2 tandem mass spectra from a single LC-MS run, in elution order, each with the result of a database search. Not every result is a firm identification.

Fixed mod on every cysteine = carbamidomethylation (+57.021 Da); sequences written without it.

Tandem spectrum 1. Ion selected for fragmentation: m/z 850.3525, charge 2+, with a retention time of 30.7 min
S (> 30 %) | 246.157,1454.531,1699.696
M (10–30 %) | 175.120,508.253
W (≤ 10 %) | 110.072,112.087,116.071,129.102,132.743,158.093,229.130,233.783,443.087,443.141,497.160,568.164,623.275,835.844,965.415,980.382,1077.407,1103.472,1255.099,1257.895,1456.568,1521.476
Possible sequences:
#1 STNGDTHLGGDDFDAR plus a sodium ion in place of a proton (+21.982 Da), site not determined | low
Neutral mass: 1698.690 Da
Fragment assignments: 175.120 -> y1, 246.157 -> y2, 508.253 -> y4, 623.275 -> y5, 965.415 -> y9, 497.160 -> b5, 1077.407 -> b11, 1454.531 -> b14, 158.093 -> y1-NH3, 229.130 -> y2-NH3, 1699.696 -> precursor, 110.072 -> imm H, 112.087 -> imm R-NH3

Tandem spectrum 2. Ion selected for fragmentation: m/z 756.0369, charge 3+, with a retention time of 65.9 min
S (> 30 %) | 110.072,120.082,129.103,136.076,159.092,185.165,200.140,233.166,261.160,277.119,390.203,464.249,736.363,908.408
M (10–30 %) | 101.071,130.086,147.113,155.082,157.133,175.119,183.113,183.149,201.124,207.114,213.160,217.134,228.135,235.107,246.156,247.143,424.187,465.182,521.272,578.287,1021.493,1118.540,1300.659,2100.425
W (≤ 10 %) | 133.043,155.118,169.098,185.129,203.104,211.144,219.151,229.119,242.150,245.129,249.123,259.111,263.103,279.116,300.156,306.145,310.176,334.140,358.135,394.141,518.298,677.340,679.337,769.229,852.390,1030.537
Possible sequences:
#1 VIADFMIQGGDPLGN(deam)GTGGPGYK at M+1 | high
Chemical formula: C100H153N25O33S; Calculated monoisotopic mass: 2264.0783 Da; Share of listed intensity explained: 46%; Protein match: peptidylprolyl isomerase (FUT82_07790, A0A0B7GSI1); Neutral mass: 2265.089 Da (M+1 peak)
Fragment assignments: 147.113 -> y1, 310.176 -> y2, 464.249 -> y4, 521.272 -> y5, 578.287 -> y6, 679.337 -> y7, 736.363 -> y8, 908.408 -> y10, 1021.493 -> y11, 1118.540 -> y12, 213.160 -> b2, 677.340 -> b6, 129.103 -> y1-H2O, 130.086 -> y1-NH3, 185.165 -> a2, 300.156 -> IAD internal, 334.140 -> ADF internal, 358.135 -> QGGD internal, 394.141 -> DFM internal, 465.182 -> ADFM internal, 101.071 -> imm Q, 120.082 -> imm F, 136.076 -> imm Y

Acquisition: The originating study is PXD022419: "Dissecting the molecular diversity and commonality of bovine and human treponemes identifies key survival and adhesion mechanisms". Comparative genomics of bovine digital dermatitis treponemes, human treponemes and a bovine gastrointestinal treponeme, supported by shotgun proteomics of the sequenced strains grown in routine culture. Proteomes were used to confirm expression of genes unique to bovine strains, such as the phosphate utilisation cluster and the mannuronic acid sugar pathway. Sample conditions: material: cell pellet. Digested with trypsin. Which instrument? Q Exactive.